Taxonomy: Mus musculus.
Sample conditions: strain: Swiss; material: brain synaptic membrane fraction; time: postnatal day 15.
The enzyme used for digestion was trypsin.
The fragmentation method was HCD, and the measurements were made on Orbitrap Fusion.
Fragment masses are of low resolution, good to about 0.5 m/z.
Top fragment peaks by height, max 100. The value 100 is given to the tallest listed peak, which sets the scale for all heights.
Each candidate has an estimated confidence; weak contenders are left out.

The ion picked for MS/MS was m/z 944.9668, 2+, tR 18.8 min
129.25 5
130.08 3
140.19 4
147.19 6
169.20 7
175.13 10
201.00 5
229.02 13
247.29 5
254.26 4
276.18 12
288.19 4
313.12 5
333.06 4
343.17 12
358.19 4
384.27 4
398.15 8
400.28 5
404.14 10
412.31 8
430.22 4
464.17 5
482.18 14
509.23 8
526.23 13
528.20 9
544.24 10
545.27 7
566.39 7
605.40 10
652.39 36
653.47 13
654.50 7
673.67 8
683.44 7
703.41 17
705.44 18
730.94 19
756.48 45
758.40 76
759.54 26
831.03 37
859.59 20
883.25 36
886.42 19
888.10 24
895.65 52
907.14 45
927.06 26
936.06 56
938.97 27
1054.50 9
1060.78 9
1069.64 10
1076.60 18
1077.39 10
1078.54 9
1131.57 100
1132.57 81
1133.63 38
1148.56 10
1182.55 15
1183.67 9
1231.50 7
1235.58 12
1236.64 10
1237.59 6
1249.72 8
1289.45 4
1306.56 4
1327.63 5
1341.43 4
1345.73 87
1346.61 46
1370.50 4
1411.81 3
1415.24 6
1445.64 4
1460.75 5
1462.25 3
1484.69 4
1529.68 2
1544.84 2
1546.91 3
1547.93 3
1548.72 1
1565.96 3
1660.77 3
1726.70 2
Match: VENSNPTANTEQTVKEK
Certainty: very high
Elemental formula: C77H129N23O32 | Monoisotopic mass: 1887.9174 Da | Precursor error: +0.9 ppm | Matched intensity: 33% | Source protein: Leucine-rich repeat-containing protein 7 (Lrrc7, Q80TE7) | Location: 596-612 | Protein's organism: Mus musculus | Observed mass: 1887.919 Da
Matched peaks: y12 (1345.73), parent-H2O^2+ (936.06), y16^2+ (895.65), y12 isotope (1346.61), y15^2+ (831.03), y16-H2O^2+ (886.42), y9 (1076.60), y8^2+ (482.18), b2 (229.02), b5-H2O (526.23), b3 (343.17), y2 (276.18), y3 (404.14), b5 (544.24), b4-H2O (412.31), y12^2+ (673.67), y11-NH3 (1231.50), y1 (147.19), a2 (201.00), y1-H2O (129.25), y12-H2O (1327.63), b4 (430.22), y15 (1660.77), y14 (1546.91), y14-NH3 (1529.68)